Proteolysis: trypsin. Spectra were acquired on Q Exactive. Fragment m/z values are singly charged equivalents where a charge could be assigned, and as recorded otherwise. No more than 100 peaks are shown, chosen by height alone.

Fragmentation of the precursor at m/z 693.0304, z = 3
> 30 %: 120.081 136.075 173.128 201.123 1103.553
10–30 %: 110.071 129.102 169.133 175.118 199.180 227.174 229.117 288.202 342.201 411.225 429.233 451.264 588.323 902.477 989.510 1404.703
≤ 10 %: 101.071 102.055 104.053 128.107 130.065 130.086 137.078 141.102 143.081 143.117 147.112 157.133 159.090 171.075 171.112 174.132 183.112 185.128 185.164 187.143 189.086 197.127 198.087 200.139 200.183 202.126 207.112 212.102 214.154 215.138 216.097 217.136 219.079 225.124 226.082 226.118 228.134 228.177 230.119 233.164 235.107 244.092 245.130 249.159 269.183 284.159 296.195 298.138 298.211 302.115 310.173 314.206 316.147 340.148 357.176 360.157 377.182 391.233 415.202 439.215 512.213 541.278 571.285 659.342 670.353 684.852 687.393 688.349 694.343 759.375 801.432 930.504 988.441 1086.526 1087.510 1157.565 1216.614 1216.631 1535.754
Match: SLIDLM(+15.99)ATINSTNVHYIR
Estimated confidence: 99%
Formula: C90H149N25O29S; Theoretical neutral mass: 2076.0674 Da; Mass error: +1.0 ppm; Matched intensity: 68%; Backbone bonds with an ion: 15 of 17; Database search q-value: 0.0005; From protein: Myosin 2 (DASC09_027530, A0AAV5QMN5); Order not shown by the fragments: S1-L2, M6-A7
Labelled peaks:
mz,ion
175.118,y1
288.202,y2
451.264,y3
588.323,y4
687.393,y5
801.432,y6
902.477,y7
989.510,y8
1103.553,y9
1216.631,y10
659.342,y11 2+
1535.754,y13
201.123,b2
314.206,b3
429.233,b4
1086.526,y9-NH3
759.375,y13-H2O 2+
183.112,b2-H2O
296.195,b3-H2O
411.225,b4-H2O
173.128,a2
171.075,ST-H2O internal
187.143,TI-CO internal
189.086,ST internal
197.127,TI-H2O internal
198.087,TN-H2O internal
199.180,LI-CO internal
200.139,IN-CO internal
215.138,TI internal
216.097,TN internal
219.079,M(+15.99)A internal
227.174,LI internal
228.134,IN internal
229.117,ID internal
342.201,LID internal
104.053,immonium M
110.071,immonium H
136.075,immonium Y
137.078,immonium Y isotope
174.132,a2 isotope
200.183,LI-CO internal isotope
202.126,b2 isotope
228.177,LI internal isotope
230.119,ID internal isotope